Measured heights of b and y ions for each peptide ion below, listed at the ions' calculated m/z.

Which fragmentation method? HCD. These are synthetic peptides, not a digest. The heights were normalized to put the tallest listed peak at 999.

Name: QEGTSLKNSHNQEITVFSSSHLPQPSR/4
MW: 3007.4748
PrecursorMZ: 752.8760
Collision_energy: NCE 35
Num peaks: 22
175.119 166 y1+
258.108 77 b2+
262.151 27 y2+
359.204 147 y3+
417.733 23 y7++
487.262 37 y4+
562.293 25 y15+++
584.315 999 y5+
621.815 40 y11++
697.399 196 y6+
721.873 30 y13++
727.337 36 b13++
783.879 32 b14++
834.458 83 y7+
841.414 36 b23+++
921.490 58 y8+
957.471 20 b17++
1008.522 70 y9+
1095.554 62 y10+
1242.623 89 y11+
1442.739 36 y13+
1684.865 22 y15+

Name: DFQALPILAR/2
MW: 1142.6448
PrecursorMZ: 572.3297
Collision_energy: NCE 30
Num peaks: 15
175.119 26 y1+
246.156 28 y2+
263.103 123 b2+
285.192 84 y5++
341.734 11 y6++
359.240 28 y3+
391.161 219 b3+
441.282 20 y8++
462.198 295 b4+
472.324 18 y4+
569.377 999 y5+
575.282 42 b5+
682.461 281 y6+
753.498 469 y7+
881.557 169 y8+

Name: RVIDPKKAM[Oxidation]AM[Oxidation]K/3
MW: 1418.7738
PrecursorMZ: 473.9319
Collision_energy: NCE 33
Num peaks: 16
147.113 33 y1+
256.177 6 b2+
294.148 9 y2+
356.180 16 y6++
365.185 11 y3+
369.261 23 b3+
420.228 34 y7++
454.787 8 b8++
468.754 274 y8++
484.288 999 b4+
512.221 7 y4+
581.341 14 b5+
583.258 38 y5+
709.436 18 b6+
711.353 100 y6+
839.448 21 y7+

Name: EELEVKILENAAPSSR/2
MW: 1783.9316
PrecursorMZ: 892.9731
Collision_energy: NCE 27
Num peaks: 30
175.119 96 y1+
259.092 175 b2+
262.151 17 y2+
349.183 34 y3+
372.177 103 b3+
446.236 620 y4+
501.219 391 b4+
517.273 216 y5+
588.310 111 y6+
593.333 216 y11++
600.288 271 b5+
642.867 275 y12++
702.353 381 y7+
707.388 139 y13++
728.383 80 b6+
763.930 376 y14++
828.452 156 y15++
831.396 471 y8+
841.467 411 b7+
944.480 999 y9+
954.551 152 b8+
1057.564 849 y10+
1083.593 105 b9+
1185.659 699 y11+
1197.636 35 b10+
1268.673 54 b11+
1284.727 233 y12+
1339.710 154 b12+
1413.770 93 y13+
1526.854 25 y14+

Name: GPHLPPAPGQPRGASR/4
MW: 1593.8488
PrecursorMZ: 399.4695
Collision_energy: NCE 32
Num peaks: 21
155.081 17 b2+
175.119 63 y1+
251.642 75 b5++
262.151 5 y2+
273.659 6 y5++
292.140 30 b3+
300.169 66 b6++
309.170 146 y9+++
322.185 36 y6++
333.188 5 y3+
335.687 12 b7++
365.200 6 y11+++
386.215 20 y7++
390.210 26 y4+
405.224 38 b4+
414.725 192 y8++
463.252 999 y9++
498.770 82 y10++
502.277 119 b5+
547.297 74 y11++
670.367 21 b7+

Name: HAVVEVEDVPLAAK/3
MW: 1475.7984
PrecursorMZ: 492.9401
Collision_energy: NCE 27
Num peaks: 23
147.113 69 y1+
209.103 98 b2+
218.150 40 y2+
250.166 195 y5++
268.645 29 b5++
289.187 86 y3+
299.700 46 y6++
308.172 128 b3+
318.179 50 b6++
382.701 31 b7++
402.271 40 y4+
407.240 239 b4+
440.214 20 b8++
499.324 970 y5+
536.283 999 b5+
598.392 180 y6+
635.351 595 b6+
713.419 588 y7+
764.394 53 b7+
842.462 332 y8+
879.421 356 b8+
941.530 46 y9+
978.489 22 b9+

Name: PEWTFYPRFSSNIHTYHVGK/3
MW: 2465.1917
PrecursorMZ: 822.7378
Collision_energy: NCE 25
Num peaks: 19
147.113 89 y1+
204.134 103 y2+
227.103 608 b2+
303.203 126 y3+
413.182 204 b3+
421.219 108 y7++
440.262 84 y4+
514.230 76 b4+
661.298 73 b5+
813.391 195 b13++
821.926 706 y14++
841.432 97 y7+
903.458 428 y15++
976.992 402 y16++
1027.516 388 y17++
1082.505 167 b17++
1120.555 999 y18++
1132.040 106 b18++
1185.077 308 y19++

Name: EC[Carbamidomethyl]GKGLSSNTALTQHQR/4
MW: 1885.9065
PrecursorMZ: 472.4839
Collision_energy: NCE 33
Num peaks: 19
175.119 191 y1+
220.622 70 y3++
284.651 20 y4++
290.081 50 b2+
303.178 289 y2+
335.175 324 y5++
391.717 381 y6++
427.236 247 y7++
440.236 505 y3+
477.759 197 y8++
534.781 119 y9++
568.295 411 y4+
578.297 54 y10++
621.813 70 y11++
645.302 24 b6+
669.343 999 y5+
782.427 613 y6+
853.464 260 y7+
954.512 55 y8+